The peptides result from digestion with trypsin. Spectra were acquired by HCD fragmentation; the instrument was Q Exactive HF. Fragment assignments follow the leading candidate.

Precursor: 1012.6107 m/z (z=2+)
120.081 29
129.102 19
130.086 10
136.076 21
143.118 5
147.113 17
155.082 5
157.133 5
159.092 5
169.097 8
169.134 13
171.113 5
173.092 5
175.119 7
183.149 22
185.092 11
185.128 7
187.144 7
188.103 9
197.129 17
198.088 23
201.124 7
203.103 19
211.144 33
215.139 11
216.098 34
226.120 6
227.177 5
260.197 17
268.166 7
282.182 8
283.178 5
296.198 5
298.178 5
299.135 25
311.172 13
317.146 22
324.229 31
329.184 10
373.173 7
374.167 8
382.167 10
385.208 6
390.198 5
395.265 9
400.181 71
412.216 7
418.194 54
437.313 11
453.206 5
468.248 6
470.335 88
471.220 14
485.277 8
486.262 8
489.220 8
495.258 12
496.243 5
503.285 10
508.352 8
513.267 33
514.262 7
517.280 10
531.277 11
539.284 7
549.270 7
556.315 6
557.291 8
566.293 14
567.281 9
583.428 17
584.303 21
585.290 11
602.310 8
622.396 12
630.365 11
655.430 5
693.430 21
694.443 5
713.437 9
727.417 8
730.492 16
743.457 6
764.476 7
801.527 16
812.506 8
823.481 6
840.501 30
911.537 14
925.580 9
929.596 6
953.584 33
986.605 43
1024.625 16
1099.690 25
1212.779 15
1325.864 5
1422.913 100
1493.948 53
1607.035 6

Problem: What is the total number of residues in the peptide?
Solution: Residues: 19.

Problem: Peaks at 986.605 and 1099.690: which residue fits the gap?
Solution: Gap: 113.085 | Match: leucine or isoleucine (L/I) | Residue mass: 113.084

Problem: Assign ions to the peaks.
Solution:
120.081 → imm. F
129.102 → y1-H2O+
130.086 → y1-NH3+
143.118 → int LG-CO
147.113 → y1+
157.133 → int IA-CO
169.097 → int AP
171.113 → int LG
183.149 → int PL-CO
185.092 → b2-H2O+
185.128 → int IA
187.144 → int TI-CO
188.103 → int TN-CO
197.129 → int TI-H2O
198.088 → int TN-H2O
203.103 → b2+
211.144 → int PL
215.139 → int TI
216.098 → int TN
227.177 → int LL
260.197 → y2+
282.182 → int IAP
299.135 → b3-H2O+
311.172 → int NTI-H2O
317.146 → b3+
324.229 → int PLL
329.184 → int NTI
390.198 → a4+
395.265 → int IAPL
400.181 → b4-H2O+
418.194 → b4+
437.313 → int PLLL
470.335 → y4+
503.285 → a5+
513.267 → b5-H2O+
531.277 → b5+
584.303 → b6-H2O+
585.290 → b6-NH3+
602.310 → b6+
622.396 → int PLLLGQ
730.492 → y6+
801.527 → y7+
953.584 → y18-NH3++
986.605 → y9+
1099.690 → y10+
1212.779 → y11+
1325.864 → y12+
1422.913 → y13+
1493.948 → y14+
1607.035 → y15+

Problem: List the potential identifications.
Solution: TTNTIAPLLLGQAFLPLLK
How sure: 99%

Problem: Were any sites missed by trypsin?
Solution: Count: 0.

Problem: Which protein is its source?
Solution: C-factor-like (LOC415661, A0A8V0ZNM8), residues 291 to 309; the same sequence is also encoded elsewhere (other genes: 1).

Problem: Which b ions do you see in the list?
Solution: b2, b3, b4, b5 and b6.

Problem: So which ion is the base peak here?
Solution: The m/z 1422.913 peak is y13+, meaning the last 13 residues (PLLLGQAFLPLLK), charge 1+.